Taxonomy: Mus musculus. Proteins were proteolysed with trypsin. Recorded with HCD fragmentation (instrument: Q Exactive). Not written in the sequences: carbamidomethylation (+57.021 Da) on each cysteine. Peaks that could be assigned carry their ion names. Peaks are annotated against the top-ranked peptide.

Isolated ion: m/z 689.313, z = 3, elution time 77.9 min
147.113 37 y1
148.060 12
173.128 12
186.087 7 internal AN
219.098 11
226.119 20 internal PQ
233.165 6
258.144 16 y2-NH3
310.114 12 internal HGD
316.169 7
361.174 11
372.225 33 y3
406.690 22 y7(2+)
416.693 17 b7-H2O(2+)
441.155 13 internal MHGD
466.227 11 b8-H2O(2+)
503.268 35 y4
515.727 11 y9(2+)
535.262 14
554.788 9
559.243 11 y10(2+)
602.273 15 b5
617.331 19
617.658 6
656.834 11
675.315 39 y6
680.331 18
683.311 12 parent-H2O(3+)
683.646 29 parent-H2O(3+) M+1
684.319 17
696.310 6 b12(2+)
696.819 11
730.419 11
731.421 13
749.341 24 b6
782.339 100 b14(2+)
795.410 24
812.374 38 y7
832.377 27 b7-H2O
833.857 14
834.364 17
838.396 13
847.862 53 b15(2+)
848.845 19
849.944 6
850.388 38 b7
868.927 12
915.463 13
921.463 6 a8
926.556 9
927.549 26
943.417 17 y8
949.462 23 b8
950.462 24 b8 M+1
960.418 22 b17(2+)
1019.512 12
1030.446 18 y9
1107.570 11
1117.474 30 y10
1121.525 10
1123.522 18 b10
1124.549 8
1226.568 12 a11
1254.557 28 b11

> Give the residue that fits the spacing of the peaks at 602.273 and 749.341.
The match is phenylalanine (F): gap 147.068, residue mass 147.068.

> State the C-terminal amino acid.
Lysine (K)

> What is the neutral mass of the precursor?
2064.917 Da, where the mass equals 3 times (m/z − 1.00728).

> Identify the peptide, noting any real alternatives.
MREANFTVSSMHGDMPQK
Certainty: firm

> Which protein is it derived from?
Eukaryotic initiation factor 4A-III (Eif4a3, Q91VC3), residues 297 to 314; it is shared, with other genes numbering 2.

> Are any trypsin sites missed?
Count: 1. Location: after R2.

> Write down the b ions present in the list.
b5, b6, b7, b8, b10, b11, b12, b14, b15 and b17.

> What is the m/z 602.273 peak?
m/z 602.273 is identified as b5, representing the first 5 residues (MREAN), charge 1+.